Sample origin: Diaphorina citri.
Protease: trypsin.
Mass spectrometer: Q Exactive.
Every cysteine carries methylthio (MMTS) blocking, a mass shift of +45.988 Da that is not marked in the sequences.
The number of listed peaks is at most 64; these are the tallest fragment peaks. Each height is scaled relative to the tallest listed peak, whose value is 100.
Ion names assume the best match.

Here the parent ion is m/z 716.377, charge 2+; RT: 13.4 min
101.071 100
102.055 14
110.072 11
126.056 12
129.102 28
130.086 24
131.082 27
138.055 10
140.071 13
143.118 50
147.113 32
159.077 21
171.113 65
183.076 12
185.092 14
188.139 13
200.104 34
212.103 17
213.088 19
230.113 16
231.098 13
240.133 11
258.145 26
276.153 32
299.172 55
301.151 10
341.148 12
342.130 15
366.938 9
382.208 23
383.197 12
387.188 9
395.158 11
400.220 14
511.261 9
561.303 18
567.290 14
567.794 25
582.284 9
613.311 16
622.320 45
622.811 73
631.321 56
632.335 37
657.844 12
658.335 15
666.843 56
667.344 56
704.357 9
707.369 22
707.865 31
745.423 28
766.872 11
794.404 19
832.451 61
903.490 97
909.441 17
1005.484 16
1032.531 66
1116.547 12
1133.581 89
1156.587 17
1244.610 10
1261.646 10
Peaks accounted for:
101.071: immonium Q
102.055: immonium E
129.102: y1-H2O
130.086: y1-NH3
131.082: int(AS-CO)
143.118: a2
147.113: y1
159.077: int(AS)
171.113: b2
200.104: int(AQ)
212.103: int(QT-H2O)
213.088: int(TE-H2O)
230.113: int(QT)
231.098: int(TE)
258.145: y2-H2O
276.153: y2
299.172: b3
301.151: int(AQT)
382.208: b4-H2O
383.197: b4-NH3
387.188: y3-H2O
400.220: b4
561.303: y4
567.290: y10++
582.284: b6-H2O
622.320: y11-H2O++
622.811: y11-NH3++
631.321: y11++
632.335: y5
657.844: y12-H2O++
658.335: y12-NH3++
666.843: y12++
667.344: y12++ iso1
707.369: prec-H2O++
707.865: prec-NH3++
745.423: y6
832.451: y7
903.490: y8
1032.531: y9
1116.547: y10-NH3
1133.581: y10
1156.587: b11
1244.610: y11-NH3
1261.646: y11
ID: VAQTEASLAREEK
How sure: 0.99
Not ruled out: none
Chemical formula: C59H102N18O23
Calculated monoisotopic mass: 1430.7365 Da
Explained intensity: 85%
Backbone bonds with an ion: 11 of 12
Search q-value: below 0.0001
Organism: Diaphorina citri
Neutral mass: 1430.739 Da